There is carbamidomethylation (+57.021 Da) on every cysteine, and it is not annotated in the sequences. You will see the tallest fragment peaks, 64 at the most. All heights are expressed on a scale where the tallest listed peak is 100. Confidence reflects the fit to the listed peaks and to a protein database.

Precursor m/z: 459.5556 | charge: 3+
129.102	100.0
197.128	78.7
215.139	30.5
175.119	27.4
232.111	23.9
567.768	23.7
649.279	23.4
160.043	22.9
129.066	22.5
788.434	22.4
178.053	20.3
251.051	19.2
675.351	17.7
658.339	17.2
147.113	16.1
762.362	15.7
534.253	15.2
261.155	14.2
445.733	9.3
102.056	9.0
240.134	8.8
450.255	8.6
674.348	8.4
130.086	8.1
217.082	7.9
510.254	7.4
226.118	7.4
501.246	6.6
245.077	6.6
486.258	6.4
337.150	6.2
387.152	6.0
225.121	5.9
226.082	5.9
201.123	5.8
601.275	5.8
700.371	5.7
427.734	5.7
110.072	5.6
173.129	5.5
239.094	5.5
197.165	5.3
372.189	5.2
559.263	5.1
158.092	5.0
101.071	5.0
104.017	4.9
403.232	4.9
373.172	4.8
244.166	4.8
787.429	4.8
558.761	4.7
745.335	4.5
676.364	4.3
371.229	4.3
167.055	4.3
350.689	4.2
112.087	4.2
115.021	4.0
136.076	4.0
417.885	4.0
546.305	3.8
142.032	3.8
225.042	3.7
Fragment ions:
- a1, 102.056
- y1-H2O, 129.102
- y1-NH3, 130.086
- y1, 147.113
- a2, 215.139
- b2-H2O, 225.121
- y2, 261.155
- EKI internal, 371.229
- y3-H2O, 372.189
- y3-NH3, 373.172
- y8^2+, 445.733
- IN(+0.98)EK internal, 486.258
- y9-H2O^2+, 501.246
- y9^2+, 510.254
- y5, 534.253
- b10^2+, 558.761
- b10^2+ M+1, 559.263
- y10^2+, 567.768
- y6, 649.279
- y7-NH3, 745.335
- y7, 762.362
Plausible peptides:
- EIN(+0.98)EKIDGSENK	secure, 99%
Mods: deamidation on N3 | Elemental formula: C56H93N15O25 | Protein match: A-kinase anchor protein 3 (AKAP3, O75969) | Protein positions: 142-153 | Stretches of unproven order: E1-I2, G8-E10

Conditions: The sample material stems from Homo sapiens. Sample conditions: material: ejaculated spermatozoa. enzyme=trypsin. For these spectra the fragmentation method was HCD.